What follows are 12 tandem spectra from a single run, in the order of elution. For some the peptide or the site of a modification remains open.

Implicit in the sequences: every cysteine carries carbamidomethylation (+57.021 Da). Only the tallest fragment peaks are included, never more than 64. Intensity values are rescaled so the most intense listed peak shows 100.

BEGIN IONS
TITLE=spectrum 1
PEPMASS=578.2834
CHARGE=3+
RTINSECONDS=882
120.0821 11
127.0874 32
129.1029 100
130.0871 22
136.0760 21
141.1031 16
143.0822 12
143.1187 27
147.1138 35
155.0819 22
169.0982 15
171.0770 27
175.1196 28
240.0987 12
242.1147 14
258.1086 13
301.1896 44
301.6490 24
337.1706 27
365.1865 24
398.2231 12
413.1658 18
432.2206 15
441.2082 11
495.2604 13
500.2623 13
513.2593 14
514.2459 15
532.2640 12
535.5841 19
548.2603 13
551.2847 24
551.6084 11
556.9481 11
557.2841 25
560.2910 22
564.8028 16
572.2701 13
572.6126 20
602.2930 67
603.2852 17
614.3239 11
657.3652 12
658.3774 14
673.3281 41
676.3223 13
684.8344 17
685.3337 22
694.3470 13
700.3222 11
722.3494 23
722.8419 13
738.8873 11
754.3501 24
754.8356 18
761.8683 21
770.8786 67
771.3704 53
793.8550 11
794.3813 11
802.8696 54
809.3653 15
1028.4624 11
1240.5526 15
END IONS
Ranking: unknown

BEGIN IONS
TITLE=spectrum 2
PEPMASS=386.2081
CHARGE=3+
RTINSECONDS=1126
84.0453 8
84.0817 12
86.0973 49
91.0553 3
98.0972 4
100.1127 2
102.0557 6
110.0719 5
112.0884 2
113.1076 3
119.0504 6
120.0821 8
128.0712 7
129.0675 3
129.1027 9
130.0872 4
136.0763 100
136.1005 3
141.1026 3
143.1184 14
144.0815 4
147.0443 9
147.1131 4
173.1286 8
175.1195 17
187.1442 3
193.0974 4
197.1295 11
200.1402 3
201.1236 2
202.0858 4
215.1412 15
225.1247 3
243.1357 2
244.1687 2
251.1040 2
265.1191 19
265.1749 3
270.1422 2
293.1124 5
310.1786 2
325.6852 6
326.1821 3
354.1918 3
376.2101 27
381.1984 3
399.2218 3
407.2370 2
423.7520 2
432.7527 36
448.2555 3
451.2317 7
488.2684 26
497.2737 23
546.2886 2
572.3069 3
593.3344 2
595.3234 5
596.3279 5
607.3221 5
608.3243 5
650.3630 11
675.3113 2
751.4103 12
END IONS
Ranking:
1. YELTGK[Methyl]FER (confidence 90%)
Mods: methylation on K6
Formula: C53H81N13O16
Order taken from the database: G5-K6, F7-E8
Identified fragments: 84.05 is immonium E-H2O, 86.10 is immonium L/I, 102.06 is immonium E, 112.09 is immonium R-NH3, 120.08 is immonium F, 136.08 is immonium Y, 175.12 is y1, 187.14 is int. LT-CO, 197.13 is int. LT-H2O, 200.14 is int. GK[Methyl], 215.14 is int. LT, 225.12 is int. EL-H2O, 243.14 is int. EL, 265.12 is a2, 293.11 is b2, 325.69 is y5++, 376.21 is y6++, 432.75 is y7++, 448.26 is int. TGK[Methyl]F, 451.23 is y3, 488.27 is y8-H2O++, 497.27 is y8++, 650.36 is y5, 751.41 is y6

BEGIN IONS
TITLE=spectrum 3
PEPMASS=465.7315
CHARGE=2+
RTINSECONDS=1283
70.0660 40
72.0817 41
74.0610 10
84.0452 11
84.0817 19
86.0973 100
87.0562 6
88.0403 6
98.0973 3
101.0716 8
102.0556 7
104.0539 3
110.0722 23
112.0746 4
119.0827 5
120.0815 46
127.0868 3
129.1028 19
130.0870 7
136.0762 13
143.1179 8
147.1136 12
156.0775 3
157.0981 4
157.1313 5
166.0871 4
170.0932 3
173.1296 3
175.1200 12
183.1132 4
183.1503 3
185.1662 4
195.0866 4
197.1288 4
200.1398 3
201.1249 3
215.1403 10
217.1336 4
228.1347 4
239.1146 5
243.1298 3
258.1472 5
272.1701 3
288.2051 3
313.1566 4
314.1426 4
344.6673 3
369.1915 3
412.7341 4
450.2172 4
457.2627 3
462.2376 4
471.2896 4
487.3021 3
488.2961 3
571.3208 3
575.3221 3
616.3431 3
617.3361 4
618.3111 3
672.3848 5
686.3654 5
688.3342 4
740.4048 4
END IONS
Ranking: not identified

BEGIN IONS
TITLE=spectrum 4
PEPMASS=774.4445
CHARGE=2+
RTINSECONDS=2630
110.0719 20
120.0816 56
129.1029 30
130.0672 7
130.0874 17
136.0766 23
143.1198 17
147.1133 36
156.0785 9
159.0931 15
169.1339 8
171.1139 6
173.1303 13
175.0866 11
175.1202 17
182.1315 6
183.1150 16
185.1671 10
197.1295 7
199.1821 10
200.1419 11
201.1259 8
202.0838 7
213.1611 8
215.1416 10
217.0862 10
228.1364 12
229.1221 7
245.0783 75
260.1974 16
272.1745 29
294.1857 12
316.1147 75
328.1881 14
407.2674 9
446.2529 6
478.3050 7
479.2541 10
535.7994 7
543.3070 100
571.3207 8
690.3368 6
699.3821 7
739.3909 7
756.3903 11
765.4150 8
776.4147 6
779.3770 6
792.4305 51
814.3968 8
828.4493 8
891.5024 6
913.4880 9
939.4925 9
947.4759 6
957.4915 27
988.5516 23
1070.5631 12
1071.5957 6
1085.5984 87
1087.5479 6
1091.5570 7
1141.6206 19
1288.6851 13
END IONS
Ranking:
1. K[Methyl]VESLQEEIAFLK (confidence 75%)
2. KVE[Methyl]SLQEEIAFLK (confidence 5%)
3. KVESLQE[Methyl]EIAFLK (confidence 5%)
Identified fragments, assuming the first: 120.08 is immonium F, 129.10 is y1-H2O, 130.09 is y1-NH3, 147.11 is y1, 260.20 is y2, 407.27 is y3, 478.31 is y4, 479.25 is b8++, 535.80 is b9++, 828.45 is b7, 939.49 is b8-H2O, 957.49 is b8, 1070.56 is b9, 1141.62 is b10, 1288.69 is b11

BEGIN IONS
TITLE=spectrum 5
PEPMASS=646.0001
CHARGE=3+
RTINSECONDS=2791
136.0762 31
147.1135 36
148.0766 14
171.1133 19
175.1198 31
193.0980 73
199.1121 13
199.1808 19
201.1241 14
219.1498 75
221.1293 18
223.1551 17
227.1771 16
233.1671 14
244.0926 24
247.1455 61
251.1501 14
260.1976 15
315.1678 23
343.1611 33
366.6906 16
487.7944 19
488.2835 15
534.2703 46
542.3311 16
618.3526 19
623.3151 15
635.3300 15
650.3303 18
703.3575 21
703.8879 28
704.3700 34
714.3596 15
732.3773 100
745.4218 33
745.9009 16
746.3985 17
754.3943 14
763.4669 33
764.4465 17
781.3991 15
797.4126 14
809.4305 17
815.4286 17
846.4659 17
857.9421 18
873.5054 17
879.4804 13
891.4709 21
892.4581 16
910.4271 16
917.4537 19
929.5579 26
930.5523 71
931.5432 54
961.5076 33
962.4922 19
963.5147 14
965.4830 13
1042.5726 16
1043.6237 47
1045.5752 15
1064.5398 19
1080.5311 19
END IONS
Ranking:
1. [Formyl]-TNVLGHLQQGGAPTPFDR (confidence 35%)
Identified fragments: 175.12 is y1, 244.09 is b2, 315.17 is a3, 343.16 is b3, 366.69 is y6++, 534.27 is y4, 650.33 is b6, 703.36 is y13-H2O++, 714.36 is y6-H2O, 732.38 is y6, 746.40 is b7-NH3, 797.41 is y15++, 891.47 is b8, 917.45 is y9

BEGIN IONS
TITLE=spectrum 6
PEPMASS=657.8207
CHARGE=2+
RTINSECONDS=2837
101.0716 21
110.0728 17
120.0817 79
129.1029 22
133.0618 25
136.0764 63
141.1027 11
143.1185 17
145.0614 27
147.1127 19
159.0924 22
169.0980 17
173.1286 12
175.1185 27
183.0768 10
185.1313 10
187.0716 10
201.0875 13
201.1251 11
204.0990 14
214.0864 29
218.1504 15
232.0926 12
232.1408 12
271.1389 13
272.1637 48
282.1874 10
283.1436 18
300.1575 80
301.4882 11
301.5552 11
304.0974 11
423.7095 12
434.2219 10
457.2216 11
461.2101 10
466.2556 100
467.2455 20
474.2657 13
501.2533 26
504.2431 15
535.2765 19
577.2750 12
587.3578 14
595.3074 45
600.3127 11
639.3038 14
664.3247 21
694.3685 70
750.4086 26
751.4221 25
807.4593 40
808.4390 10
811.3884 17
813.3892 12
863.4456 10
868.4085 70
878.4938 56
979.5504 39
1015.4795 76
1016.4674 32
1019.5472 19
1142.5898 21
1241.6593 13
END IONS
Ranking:
1. [Formyl]-TAVFGFETSEAK (confidence 85%)
Mods: formylation on the N-terminus
Formula: C59H87N13O21
Order taken from the database: T1-A2, S9-E10
Identified fragments: 120.08 is immonium F, 129.10 is y1-H2O, 147.11 is y1, 183.08 is b2-H2O, 201.09 is b2, 201.13 is y2-NH3, 218.15 is y2, 272.16 is a3, 300.16 is b3, 434.22 is y4, 504.24 is b5, 535.28 is y5, 664.32 is y6, 811.39 is y7, 868.41 is y8, 1015.48 is y9

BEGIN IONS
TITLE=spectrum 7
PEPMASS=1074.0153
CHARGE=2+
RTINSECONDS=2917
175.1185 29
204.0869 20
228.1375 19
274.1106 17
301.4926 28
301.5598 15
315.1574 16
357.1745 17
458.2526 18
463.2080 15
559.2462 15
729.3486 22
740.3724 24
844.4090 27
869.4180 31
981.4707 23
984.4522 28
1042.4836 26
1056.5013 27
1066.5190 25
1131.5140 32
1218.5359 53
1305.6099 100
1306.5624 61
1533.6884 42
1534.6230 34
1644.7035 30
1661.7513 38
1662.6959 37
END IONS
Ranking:
1. LGESVQDLSSFDEYSSE[Methyl]LK (confidence 60%)
2. LGESVQDLSSFDEYSSELK[Methyl] (confidence 20%)
Identified fragments, assuming the first: 357.17 is int. QDL, 729.35 is b7, 740.37 is y6, 869.42 is y7, 984.45 is y8, 1131.51 is y9, 1218.54 is y10, 1305.61 is y11, 1533.69 is y13, 1644.70 is y14-NH3, 1661.75 is y14

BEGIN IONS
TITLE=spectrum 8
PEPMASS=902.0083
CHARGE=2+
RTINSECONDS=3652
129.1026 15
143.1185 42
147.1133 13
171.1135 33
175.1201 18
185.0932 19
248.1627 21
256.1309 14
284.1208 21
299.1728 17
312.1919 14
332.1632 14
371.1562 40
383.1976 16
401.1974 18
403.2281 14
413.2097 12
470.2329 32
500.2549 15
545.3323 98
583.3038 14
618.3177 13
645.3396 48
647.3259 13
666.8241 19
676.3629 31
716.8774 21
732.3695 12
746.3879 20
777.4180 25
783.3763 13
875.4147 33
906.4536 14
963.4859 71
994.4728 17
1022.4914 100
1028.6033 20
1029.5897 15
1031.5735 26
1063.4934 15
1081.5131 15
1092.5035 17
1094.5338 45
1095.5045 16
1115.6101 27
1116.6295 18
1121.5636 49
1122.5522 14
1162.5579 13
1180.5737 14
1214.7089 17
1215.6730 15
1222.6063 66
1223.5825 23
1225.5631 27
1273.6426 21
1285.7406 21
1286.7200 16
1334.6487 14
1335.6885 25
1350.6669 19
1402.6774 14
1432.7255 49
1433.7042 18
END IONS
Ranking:
1. SPFSVAVSPSLDLSK[Formyl]IK (confidence 25%)
2. SPFSVAVSPSLDLSKIK[Formyl] (confidence 5%)
Identified fragments, assuming the first: 129.10 is y1-H2O, 147.11 is y1, 185.09 is b2, 332.16 is b3, 500.25 is b5-H2O, 1028.60 is y9, 1214.71 is y11, 1285.74 is y12

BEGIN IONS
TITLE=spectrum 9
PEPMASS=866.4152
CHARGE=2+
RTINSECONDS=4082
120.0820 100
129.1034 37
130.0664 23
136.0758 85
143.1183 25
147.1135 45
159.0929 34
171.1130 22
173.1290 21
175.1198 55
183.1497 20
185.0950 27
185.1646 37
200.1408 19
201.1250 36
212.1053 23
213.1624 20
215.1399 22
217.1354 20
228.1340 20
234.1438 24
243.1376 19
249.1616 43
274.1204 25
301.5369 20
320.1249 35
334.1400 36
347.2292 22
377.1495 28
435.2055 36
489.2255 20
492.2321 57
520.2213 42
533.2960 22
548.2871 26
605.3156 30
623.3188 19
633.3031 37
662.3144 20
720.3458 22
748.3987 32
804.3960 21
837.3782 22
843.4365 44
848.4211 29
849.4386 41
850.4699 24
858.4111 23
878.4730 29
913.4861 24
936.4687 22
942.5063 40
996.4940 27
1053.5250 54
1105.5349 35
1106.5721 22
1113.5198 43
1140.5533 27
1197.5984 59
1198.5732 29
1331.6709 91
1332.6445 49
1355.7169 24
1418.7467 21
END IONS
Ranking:
1. [Formyl]-SFGGGTGSGFTSLLMER (confidence 85%)
Mods: formylation on the N-terminus
Formula: C74H114N20O26S
Order taken from the database: S1-G3, G5-T6, G9-F10, S12-L13, M15-E16
Identified fragments: 120.08 is immonium F, 175.12 is y1, 320.12 is b3, 377.15 is b4, 435.21 is y3, 548.29 is y4, 748.40 is y6, 849.44 is y7, 1053.53 is y9, 1140.55 is y10, 1197.60 is y11

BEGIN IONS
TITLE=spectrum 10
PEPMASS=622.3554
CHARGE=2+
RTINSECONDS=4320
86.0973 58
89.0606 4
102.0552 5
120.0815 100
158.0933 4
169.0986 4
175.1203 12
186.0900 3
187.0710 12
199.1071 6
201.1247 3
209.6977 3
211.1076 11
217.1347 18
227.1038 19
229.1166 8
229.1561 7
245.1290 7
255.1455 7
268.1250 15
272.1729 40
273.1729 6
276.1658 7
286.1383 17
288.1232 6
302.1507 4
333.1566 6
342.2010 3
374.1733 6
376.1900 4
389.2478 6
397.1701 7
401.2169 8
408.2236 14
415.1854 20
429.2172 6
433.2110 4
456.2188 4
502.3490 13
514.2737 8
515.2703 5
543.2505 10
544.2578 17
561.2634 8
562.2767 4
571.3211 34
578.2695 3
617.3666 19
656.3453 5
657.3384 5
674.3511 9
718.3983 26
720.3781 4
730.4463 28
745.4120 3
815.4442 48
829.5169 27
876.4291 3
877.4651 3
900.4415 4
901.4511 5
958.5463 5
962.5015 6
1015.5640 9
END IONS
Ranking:
1. [Formyl]-VTGEVLDILTR (confidence 85%)
Mods: formylation on the N-terminus
Formula: C54H94N14O19
Order taken from the database: V1-T2, D7-I8
Identified fragments: 86.10 is immonium L/I, 102.06 is immonium E, 158.09 is y1-NH3, 175.12 is y1, 201.12 is a2, 211.11 is b2-H2O, 229.12 is b2, 268.13 is b3-H2O, 276.17 is y2, 286.14 is b3, 342.20 is int. EVL, 389.25 is y3, 397.17 is b4-H2O, 415.19 is b4, 617.37 is y5, 730.45 is y6, 829.52 is y7, 958.55 is y8, 1015.56 is y9

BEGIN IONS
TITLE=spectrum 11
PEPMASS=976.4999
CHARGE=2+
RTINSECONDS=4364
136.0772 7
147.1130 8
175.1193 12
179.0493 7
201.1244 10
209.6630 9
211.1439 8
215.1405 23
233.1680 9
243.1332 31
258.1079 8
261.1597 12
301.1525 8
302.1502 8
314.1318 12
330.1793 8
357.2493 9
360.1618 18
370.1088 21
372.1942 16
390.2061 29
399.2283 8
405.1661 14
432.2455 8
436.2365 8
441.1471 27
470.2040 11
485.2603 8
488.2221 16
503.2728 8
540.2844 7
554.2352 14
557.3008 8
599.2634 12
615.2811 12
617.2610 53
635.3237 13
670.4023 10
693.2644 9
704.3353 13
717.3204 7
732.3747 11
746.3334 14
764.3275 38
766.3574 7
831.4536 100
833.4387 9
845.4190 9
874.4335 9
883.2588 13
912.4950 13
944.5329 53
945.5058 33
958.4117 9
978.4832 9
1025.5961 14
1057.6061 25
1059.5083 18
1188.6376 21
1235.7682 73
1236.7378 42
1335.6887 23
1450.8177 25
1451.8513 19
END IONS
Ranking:
1. [Formyl]-LAM[Oxidation]QEFMILPVGAANFR (confidence 90%)
Mods: formylation on the N-terminus and oxidation on M3
Formula: C88H138N22O24S2
Order taken from the database: L1-M3, P10-V11, G12-A14, N15-F16
Identified fragments: 175.12 is y1, 360.16 is b3, 436.24 is y3, 470.20 is b4-H2O, 488.22 is b4, 617.26 is b5, 635.32 is y6, 764.33 is b6, 831.45 is y8, 944.53 is y9, 1057.61 is y10, 1188.64 is y11

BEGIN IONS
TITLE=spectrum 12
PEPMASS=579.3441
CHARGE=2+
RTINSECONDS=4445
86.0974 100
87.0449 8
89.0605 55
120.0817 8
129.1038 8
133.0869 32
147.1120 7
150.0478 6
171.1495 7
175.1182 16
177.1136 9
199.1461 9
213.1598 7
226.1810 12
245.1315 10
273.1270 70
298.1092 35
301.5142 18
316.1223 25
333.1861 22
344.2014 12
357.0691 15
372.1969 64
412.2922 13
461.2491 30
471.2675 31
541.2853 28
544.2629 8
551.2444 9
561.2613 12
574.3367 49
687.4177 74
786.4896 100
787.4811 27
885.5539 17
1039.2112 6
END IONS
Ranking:
1. [Formyl]-MLVVLLQGTR (confidence 85%)
Mods: formylation on the N-terminus
Formula: C51H92N14O14S
Order taken from the database: M1-L2, G8-T9
Identified fragments: 86.10 is immonium L/I, 171.15 is int. VV-CO, 175.12 is y1, 199.15 is int. VV, 213.16 is int. LV, 245.13 is a2, 273.13 is b2, 333.19 is y3, 344.20 is a3, 372.20 is b3, 461.25 is y4, 471.27 is b4, 574.34 is y5, 687.42 is y6, 786.49 is y7, 885.55 is y8

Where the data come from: This one is from Homo sapiens. The peptides come from proteins digested with trypsin. Fragmentation: HCD; instrument: Q Exactive HF.